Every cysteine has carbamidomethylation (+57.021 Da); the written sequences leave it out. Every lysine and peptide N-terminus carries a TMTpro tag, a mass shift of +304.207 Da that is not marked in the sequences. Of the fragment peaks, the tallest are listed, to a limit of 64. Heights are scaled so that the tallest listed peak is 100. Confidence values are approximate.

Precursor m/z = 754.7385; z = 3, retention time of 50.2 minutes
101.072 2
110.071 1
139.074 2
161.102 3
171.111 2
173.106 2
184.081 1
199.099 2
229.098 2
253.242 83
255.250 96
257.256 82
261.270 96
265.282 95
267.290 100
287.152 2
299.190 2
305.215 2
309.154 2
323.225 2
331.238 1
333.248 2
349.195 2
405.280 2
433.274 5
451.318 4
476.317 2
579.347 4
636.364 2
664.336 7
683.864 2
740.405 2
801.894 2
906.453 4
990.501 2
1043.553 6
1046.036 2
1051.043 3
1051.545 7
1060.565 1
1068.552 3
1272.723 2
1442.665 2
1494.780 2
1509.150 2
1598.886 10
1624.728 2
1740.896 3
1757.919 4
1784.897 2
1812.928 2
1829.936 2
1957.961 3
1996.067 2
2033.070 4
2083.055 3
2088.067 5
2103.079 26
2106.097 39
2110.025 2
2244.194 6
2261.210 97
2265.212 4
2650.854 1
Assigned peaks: y1 +K = 451.318 | y4 2+ +CNK = 579.347 | y5 +D = 1272.723 | y8 +PTQ = 1598.886 | y10 +AC = 1829.936 | b1 +Q = 433.274 | b3 +AC = 664.336 | b6 +PTQ = 990.501 | b10 2+ = 906.453 | y9-H2O = 1740.896 | y10-NH3 = 1812.928 | a1 = 405.280 | a2 = 476.317 | imm Q = 101.072 | tag ion = 305.215
Leading candidate: QACPTQDCNKK (prob. 50%); or other (prob. 50%)

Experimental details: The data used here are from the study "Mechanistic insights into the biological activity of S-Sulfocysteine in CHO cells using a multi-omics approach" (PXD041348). Source species: Cricetulus griseus. Sample conditions: run type: fraction series; strain: CHO-K1 GS; material: cells; extract: tryptic peptides, high pH reversed-phase fraction; fraction: fraction 3. enzyme=trypsin. Acquired on timsTOF Pro.